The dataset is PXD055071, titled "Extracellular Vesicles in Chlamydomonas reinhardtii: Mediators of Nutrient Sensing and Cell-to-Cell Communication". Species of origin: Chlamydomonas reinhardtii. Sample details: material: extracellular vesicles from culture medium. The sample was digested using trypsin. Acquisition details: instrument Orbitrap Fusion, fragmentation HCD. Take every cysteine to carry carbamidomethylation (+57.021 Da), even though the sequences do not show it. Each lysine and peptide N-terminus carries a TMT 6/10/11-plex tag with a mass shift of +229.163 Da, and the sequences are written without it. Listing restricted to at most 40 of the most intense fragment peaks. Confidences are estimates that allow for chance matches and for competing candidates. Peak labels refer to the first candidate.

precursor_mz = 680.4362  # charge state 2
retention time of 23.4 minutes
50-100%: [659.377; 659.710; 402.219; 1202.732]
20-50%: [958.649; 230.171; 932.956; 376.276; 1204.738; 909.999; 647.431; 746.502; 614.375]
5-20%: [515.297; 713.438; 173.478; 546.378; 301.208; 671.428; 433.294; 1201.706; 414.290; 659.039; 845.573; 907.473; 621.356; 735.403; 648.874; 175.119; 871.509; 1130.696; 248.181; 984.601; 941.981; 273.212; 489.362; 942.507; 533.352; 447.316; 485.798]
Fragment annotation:
376.276,y1
489.362,y2
647.431,y4
746.502,y5
845.573,y6
958.649,y7
402.219,b2
515.297,b3
614.375,b4
713.438,b5
871.509,b7
984.601,b8
671.428,parent-H2O^2+
230.171,whole tag
Potential peptides: {"GN[Deamidated]LVVGTIK": 0.98}
Chemical formula: C56[13C]8H112N12[15N]2O17
Intensity explained: 39%
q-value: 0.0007
Protein: Fibrocystin-L (CHLRE_07g340450v5, A0A2K3DKH4)
Taxon: Chlamydomonas reinhardtii
Neutral mass: 1358.858 Da
Residues the ladder does not order: G1-N2, G6-T7